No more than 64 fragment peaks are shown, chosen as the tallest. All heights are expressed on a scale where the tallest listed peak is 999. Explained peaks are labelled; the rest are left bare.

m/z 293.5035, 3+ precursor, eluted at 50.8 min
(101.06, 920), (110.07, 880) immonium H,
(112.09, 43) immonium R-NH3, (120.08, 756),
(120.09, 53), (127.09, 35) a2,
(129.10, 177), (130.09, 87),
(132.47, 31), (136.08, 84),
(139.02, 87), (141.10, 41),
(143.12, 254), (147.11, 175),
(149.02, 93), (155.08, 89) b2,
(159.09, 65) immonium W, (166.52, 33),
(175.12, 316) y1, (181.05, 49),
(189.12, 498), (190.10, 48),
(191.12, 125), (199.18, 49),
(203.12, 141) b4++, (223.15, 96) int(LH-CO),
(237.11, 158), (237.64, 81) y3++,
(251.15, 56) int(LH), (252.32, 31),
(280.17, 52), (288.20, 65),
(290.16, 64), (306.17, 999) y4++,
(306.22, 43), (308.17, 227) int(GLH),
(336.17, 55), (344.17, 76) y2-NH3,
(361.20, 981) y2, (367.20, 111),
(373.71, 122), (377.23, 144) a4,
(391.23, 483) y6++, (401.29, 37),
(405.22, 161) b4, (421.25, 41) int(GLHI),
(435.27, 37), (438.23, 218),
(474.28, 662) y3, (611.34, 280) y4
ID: PGLHIWR (firm)
Modified residues: none; Chemical formula: C42H63N13O8; Theoretical neutral mass: 877.4923 Da; Precursor error: -4.1 ppm; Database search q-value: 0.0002; Neutral mass: 877.489 Da

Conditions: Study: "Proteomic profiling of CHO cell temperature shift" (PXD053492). The sample derives from Cricetulus griseus. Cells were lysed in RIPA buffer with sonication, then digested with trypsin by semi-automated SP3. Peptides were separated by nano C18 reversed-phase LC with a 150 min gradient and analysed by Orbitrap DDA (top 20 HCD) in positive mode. The sample: strain: CHO-K1 (monoclonal antibody producing); material: cells; medium: SFM-II; treatment: temperature shift to 31 °C. The digestion used trypsin. Instrument used: Orbitrap Eclipse. Fragmentation used: HCD.